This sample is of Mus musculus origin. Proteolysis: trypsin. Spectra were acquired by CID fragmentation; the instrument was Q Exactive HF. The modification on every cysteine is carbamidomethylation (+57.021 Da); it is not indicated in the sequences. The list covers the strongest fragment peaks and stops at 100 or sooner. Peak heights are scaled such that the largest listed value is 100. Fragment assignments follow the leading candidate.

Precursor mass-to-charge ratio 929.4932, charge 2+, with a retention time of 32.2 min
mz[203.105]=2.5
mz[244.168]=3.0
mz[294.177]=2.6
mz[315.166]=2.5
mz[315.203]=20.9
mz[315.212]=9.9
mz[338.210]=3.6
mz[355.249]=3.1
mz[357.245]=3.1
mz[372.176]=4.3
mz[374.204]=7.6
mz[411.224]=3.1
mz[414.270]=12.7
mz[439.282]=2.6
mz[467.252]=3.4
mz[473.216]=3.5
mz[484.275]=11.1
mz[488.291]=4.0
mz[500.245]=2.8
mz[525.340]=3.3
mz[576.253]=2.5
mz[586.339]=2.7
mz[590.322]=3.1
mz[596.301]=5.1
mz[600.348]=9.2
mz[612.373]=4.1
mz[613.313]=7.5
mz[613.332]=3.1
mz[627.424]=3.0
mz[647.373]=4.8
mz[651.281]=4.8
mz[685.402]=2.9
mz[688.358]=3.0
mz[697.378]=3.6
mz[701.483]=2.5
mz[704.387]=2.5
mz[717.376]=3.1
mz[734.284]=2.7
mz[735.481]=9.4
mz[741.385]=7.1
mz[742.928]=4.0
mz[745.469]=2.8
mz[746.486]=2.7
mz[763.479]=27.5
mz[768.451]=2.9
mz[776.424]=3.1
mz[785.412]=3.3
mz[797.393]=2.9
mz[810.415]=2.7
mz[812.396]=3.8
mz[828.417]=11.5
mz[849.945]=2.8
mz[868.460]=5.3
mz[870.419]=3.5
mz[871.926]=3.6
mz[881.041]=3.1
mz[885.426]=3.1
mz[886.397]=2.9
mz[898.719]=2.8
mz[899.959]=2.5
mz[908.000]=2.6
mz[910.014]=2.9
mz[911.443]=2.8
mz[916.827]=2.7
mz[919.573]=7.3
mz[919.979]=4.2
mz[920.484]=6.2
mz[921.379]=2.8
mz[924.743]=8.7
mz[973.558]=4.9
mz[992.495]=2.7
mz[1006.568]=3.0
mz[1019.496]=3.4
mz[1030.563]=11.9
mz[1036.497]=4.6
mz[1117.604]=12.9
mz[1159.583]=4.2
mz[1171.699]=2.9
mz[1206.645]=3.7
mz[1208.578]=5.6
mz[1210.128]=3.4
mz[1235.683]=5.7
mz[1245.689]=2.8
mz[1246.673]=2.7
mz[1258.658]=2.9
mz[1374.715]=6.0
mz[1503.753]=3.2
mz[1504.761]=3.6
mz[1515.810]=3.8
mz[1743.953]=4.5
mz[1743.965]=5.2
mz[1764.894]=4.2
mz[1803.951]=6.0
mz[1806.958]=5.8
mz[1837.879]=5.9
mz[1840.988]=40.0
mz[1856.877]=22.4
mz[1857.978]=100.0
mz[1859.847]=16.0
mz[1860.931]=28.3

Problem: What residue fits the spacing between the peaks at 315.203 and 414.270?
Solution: Observed difference: 99.067. Matching residue: valine (V). Residue mass: 99.068.

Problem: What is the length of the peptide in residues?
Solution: The peptide is 16 residues long.

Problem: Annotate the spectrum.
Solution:
m/z 315.203: y3 +PAK
m/z 414.270: y4 +V
m/z 600.348: y5 +W
m/z 973.558: y8 +PYI
m/z 1030.563: y9 +G
m/z 1117.604: y10 +S
m/z 1374.715: y12 +EQ
m/z 1503.753: y13 +E
m/z 484.275: b4
m/z 613.313: b5 +E
m/z 741.385: b6 +Q
m/z 828.417: b7 +S
m/z 885.426: b8 +G
m/z 338.210: b3-NH3
m/z 467.252: b4-NH3
m/z 596.301: b5-NH3
m/z 810.415: b7-H2O
m/z 920.484: prec-H2O++
m/z 1857.978: prec
m/z 372.176: internal IEE
m/z 1504.761: y13 iso1

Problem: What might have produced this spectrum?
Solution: QIIEEQSGPYIWVPAK, probability 0.99